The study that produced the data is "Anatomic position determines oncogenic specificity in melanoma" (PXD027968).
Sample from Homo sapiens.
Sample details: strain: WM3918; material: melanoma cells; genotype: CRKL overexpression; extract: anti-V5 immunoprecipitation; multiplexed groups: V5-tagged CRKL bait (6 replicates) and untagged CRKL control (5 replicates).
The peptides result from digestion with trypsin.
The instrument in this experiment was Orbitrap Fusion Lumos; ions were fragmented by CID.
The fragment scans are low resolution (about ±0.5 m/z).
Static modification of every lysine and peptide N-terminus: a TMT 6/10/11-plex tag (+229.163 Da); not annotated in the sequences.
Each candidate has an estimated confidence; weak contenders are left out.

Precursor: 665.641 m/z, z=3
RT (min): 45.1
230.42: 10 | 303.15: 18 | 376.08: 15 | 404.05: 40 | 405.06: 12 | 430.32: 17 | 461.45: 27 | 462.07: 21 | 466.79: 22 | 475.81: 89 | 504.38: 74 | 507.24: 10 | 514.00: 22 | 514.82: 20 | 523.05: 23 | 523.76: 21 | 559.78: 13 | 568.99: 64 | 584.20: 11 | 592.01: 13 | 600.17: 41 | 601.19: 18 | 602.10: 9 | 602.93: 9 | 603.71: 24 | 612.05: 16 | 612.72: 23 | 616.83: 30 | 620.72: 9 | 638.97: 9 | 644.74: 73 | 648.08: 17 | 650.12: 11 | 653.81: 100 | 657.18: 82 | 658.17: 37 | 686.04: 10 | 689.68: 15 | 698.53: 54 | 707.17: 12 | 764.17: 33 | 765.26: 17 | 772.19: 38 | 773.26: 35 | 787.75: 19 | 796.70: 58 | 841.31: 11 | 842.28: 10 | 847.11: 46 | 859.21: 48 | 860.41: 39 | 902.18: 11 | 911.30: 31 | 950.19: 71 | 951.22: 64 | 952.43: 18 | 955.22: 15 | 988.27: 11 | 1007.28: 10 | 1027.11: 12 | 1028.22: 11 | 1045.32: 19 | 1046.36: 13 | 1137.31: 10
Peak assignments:
  303.15 y3
  404.05 y4
  405.06 y4 isotope
  430.32 y9 2+
  523.05 y11 2+
  559.78 b8-H2O 2+
  568.99 b8 2+
  592.01 b3
  600.17 y6
  601.19 y6 isotope
  612.05 b9 2+
  644.74 y13 2+
  657.18 y7
  658.17 y7 isotope
  698.53 b11 2+
  707.17 b4
  764.17 b5
  765.26 b5 isotope
  772.19 y8
  796.70 b13 2+
  847.11 b14 2+
  859.21 y9
  911.30 b16 2+
  950.19 b6
  988.27 y10
  1007.28 b7
  1045.32 y11
  1046.36 y11 isotope
Call: SM[Oxidation]QDGWGESDGPVTGAR (confident)
PTMs: oxidation on M2
Elemental formula: C79[13C]4H128N23[15N]O31S
Matched intensity: 52%
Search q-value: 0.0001
Protein match: Trinucleotide repeat-containing gene 6B protein (TNRC6B, Q9UPQ9)
Order taken from the database: S1-Q3, P12-V13, G15-A16